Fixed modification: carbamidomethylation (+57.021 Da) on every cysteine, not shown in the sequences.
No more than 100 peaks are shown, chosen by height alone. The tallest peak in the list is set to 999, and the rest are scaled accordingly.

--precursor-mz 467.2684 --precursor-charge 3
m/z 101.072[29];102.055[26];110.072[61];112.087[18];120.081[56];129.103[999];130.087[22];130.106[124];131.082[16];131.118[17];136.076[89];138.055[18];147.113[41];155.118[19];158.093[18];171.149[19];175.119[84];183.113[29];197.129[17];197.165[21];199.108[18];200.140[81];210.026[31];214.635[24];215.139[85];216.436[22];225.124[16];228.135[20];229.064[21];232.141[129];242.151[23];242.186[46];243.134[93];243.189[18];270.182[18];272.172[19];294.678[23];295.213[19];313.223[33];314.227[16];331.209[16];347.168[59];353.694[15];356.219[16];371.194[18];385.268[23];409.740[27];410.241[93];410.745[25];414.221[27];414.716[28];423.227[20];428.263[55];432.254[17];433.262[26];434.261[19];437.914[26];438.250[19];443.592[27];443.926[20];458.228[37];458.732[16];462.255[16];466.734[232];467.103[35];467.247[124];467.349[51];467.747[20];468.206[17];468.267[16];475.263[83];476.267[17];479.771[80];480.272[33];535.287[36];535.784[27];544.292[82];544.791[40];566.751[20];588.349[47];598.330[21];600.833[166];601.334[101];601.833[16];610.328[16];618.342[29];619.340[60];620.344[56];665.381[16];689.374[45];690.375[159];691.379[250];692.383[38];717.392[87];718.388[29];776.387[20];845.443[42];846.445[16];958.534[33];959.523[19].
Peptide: AKLELQEIKN(+0.98)GR
Confidence in the match: confident, 99%
Other possibilities: nothing close
Modifications: deamidation on N10
Theoretical neutral mass: 1398.7831 Da
Explained intensity: 31%
Fragment annotation: 600.833 (y10++), 232.141 (y2), 601.334 (y10++ 13C), 717.392 (y6), 175.119 (y1), 475.263 (y4), 544.292 (y9++), 200.140 (b2), 479.771 (y8++), 347.168 (y3), 588.349 (y5), 845.443 (y7), 544.791 (y9++ 13C), 535.287 (y9-H2O++), 958.534 (y8), 313.223 (b3), 480.272 (y8++ 13C), 183.113 (b2-NH3), 101.072 (Imm-Q), 414.716 (y7-NH3++), 443.592 (y11+++), 414.221 (y7-H2O++), 535.784 (y9-H2O++ 13C), 102.055 (Imm-E), 294.678 (y5++), 423.227 (y7++), 443.926 (y11+++ 13C), 295.213 (b3-H2O), 371.194 (internal-ELQ), 158.093 (y1-NH3), 112.087 (Imm-R-NH3), 476.267 (y4 13C), 601.833 (y10++ 13C2), 314.227 (b3 13C), 356.219 (internal-LEL), 846.445 (y7 13C)

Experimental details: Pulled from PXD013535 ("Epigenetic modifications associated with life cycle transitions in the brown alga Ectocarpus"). The sample comes from Ectocarpus siliculosus. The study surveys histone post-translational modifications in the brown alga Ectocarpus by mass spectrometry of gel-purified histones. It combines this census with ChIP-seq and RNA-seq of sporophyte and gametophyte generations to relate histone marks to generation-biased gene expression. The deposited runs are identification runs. The sample: strain: Ec32; material: histones from isolated nuclei; extract: acid-extracted histones, SDS-PAGE gel band, protease digest. The digestion used trypsin. Peptides were fragmented with HCD and the spectra were recorded on Q Exactive HF-X.